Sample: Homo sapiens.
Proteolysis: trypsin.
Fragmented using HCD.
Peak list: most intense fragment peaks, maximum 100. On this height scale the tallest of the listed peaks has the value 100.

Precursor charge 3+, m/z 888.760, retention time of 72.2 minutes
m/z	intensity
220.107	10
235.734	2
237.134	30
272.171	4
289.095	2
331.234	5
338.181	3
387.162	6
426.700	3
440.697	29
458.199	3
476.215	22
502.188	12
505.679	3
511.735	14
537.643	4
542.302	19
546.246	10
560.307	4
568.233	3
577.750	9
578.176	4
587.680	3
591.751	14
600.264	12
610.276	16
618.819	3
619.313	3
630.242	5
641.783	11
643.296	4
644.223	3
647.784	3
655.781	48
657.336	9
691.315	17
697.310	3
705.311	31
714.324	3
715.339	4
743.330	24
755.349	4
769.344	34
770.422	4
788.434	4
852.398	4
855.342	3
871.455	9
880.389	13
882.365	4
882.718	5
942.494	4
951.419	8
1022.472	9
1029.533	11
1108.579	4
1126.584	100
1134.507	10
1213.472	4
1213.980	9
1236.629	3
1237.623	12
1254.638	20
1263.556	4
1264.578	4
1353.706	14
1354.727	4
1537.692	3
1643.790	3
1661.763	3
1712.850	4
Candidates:
1) RDDDGALHAAC[+57.0215]QVQPSATLDAAQPR as its M+1 isotope (0.90)
PTMs: carbamidomethylation on C11
Elemental formula: C108H175N37O40S
Monoisotopic mass: 2662.2518 Da
Matched intensity: 69%
Bond coverage: 18 of 24
Organism: Homo sapiens
Order not shown by the fragments: R1-D3, G5-A6, A21-Q23, P24-R25
Interpreted peaks: 272.171 y(2) | 542.302 y(5) | 657.336 y(6) | 770.422 y(7) | 871.455 y(8) | 942.494 y(9) | 1029.533 y(10) | 1126.584 y(11) | 1254.638 y(12) | 1353.706 y(13) | 1712.850 y(16) | 387.162 b(3) | 502.188 b(4) | 630.242 b(6) | 743.330 b(7) | 880.389 b(8) | 440.697 b(8)^2 | 951.419 b(9) | 476.215 b(9)^2 | 1022.472 b(10) | 511.735 b(10)^2 | 591.751 b(11)^2 | 655.781 b(12)^2 | 705.311 b(13)^2 | 1537.692 b(14) | 769.344 b(14)^2 | 1108.579 y(11)-18 | 1236.629 y(12)-18 | 1237.623 y(12)-17 | 618.819 y(12)-18^2 | 619.313 y(12)-17^2 | 715.339 a(7) | 852.398 a(8) | 289.095 internal-C[+57.0215]Q